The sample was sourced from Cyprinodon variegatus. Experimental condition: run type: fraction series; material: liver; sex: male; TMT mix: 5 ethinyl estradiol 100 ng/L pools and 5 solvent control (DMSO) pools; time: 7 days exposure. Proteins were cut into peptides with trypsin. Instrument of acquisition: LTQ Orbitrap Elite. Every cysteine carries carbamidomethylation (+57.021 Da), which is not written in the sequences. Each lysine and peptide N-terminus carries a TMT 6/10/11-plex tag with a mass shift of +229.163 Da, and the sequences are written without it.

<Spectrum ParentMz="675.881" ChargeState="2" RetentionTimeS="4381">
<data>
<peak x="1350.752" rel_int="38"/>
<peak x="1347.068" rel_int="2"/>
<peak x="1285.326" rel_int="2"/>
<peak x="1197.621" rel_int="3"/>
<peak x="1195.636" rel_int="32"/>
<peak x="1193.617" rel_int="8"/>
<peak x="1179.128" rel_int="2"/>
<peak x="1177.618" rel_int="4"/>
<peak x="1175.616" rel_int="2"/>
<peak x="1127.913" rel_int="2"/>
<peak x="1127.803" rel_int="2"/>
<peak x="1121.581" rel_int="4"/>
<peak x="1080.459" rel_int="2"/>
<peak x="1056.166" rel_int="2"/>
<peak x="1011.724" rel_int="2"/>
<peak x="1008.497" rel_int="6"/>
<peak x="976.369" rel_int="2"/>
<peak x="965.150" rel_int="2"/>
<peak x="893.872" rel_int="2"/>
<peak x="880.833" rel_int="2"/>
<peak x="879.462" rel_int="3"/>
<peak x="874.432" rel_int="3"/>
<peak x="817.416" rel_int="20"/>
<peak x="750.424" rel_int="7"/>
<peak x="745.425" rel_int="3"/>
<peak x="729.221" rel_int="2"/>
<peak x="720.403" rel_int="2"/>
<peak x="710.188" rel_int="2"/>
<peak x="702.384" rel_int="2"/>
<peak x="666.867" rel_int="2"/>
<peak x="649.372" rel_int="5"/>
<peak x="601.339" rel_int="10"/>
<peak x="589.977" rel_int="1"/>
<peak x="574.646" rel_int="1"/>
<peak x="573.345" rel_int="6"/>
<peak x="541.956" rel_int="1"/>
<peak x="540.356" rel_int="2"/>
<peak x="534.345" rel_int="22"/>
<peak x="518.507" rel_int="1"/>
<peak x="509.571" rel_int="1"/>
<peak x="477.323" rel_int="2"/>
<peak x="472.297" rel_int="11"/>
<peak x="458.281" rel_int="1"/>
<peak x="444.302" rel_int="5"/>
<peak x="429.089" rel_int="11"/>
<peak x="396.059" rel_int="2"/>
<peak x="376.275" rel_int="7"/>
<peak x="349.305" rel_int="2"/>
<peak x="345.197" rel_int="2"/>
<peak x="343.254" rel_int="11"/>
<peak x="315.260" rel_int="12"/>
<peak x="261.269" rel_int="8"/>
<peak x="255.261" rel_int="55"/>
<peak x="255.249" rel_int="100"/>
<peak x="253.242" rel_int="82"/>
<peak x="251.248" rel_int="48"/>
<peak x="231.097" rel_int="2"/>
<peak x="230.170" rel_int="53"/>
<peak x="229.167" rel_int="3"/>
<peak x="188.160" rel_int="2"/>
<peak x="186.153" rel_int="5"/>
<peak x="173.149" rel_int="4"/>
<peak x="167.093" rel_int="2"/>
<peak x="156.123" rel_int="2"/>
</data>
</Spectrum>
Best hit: IEQ[Deamidated]TDGTK, probability 0.45; alternatively IEQ[Deamidated]DTGTK, probability 0.30; alternatively other, probability 0.25
The peaks leave doubt about the order of one residue pair.
Neutral mass: 1349.747 Da
Identified fragments, assuming the first:
cleaved tag	230.170
a_1	315.260
b_1	343.254
y_1	376.275
a_2	444.302
b_2	472.297
y_2	477.323
y_3	534.345
a_3	573.345
b_3	601.339
y_4	649.372
precursor-H2O++	666.867
b_4	702.384
y_5	750.424
b_5	817.416
b_6	874.432
y_6	879.462
y_7	1008.497
precursor	1350.752